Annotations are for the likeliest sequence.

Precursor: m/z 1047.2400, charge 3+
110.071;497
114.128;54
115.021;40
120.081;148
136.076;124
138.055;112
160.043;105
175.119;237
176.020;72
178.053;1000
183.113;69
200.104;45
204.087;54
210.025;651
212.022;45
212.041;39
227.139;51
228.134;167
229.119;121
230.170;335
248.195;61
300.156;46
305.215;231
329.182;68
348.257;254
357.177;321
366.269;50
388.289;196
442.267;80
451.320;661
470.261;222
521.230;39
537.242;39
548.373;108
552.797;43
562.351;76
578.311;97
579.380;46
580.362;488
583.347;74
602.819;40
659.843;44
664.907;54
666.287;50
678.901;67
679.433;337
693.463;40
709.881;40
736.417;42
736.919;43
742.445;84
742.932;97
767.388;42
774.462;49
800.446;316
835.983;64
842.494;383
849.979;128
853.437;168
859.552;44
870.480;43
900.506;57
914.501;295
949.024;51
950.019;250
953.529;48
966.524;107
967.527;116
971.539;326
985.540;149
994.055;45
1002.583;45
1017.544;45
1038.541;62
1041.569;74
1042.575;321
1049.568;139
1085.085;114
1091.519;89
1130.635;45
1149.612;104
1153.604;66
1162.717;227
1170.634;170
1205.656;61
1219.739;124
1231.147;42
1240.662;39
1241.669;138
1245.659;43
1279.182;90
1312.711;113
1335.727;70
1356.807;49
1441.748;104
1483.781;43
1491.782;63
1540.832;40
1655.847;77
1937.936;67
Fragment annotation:
y(1) +K(tmtpro)	451.320
y(2) +E	580.362
y(3) +V	679.433
y(4) +Y	842.494
y(5) +E	971.539
y(6) +A	1042.575
y(7) +Q	1170.634
y(8) +A	1241.669
y(9) +A	1312.711
y(10) +E	1441.748
y(11) +V	1540.832
y(12) +D	1655.847
y(16)^2+	1205.656
y(17)^2+ +F	1279.182
y(18)^2+ +I	1335.727
b(3) +GAV	228.134
b(4) +E	357.177
b(5) +I	470.261
b(6) +I	583.347
b(8) +FK(tmtpro)	1162.717
b(9) +G	1219.739
b(10) +H	1356.807
b(10)^2+	678.901
b(11)^2+ +Q	742.932
b(12)^2+ +D	800.446
b(13)^2+ +V	849.979
b(14)^2+ +E	914.501
b(15)^2+ +A	950.019
b(16)^2+ +A	985.540
b(17)^2+ +Q	1049.568
b(18)^2+ +A	1085.085
b(19)^2+ +E	1149.612
b(20)^2+ +Y	1231.147
y(2)-H2O	562.351
y(5)-H2O	953.529
y(7)-NH3	1153.604
a(4)	329.182
a(5)	442.267
precursor-NH3^3+	1041.569
int. AQ	200.104
int. VE	229.119
int. AVE	300.156
int. IFK(tmtpro)	693.463
int. FK(tmtpro)GH	774.462
imm. H	110.071
imm. F	120.081
imm. Y	136.076
intact tag	305.215
Peptide candidates:
- GAVEIIFK(tmtpro)GHQDVEAAQAEYVEK(tmtpro) (99%)
Modified residues: a TMTpro tag on K8 and a TMTpro tag on K23 | Formula: C129[13C]14H225N31[15N]4O43 | Mass error: +4.3 ppm | Backbone bonds with an ion: 20 of 22 | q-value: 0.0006

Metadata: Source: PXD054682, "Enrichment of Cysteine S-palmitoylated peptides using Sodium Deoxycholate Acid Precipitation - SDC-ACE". Species listed for the study: Acyrthosiphon pisum and Mus musculus. Conditions of this sample: material: tissue membrane protein fraction (pooled TMT mix of six tissues); tmt channels: kidney, heart, brain, liver, brown adipose tissue, white adipose tissue (2 replicates each), tissue mixture; extract: SDC-ACE enriched de-palmitoylated peptides; method: TMTpro labelling, high pH RP fractionation, Orbitrap Exploris 480, HCD; fraction: high pH fraction 04. The digesting enzyme was trypsin. MS2 fragmentation method: HCD.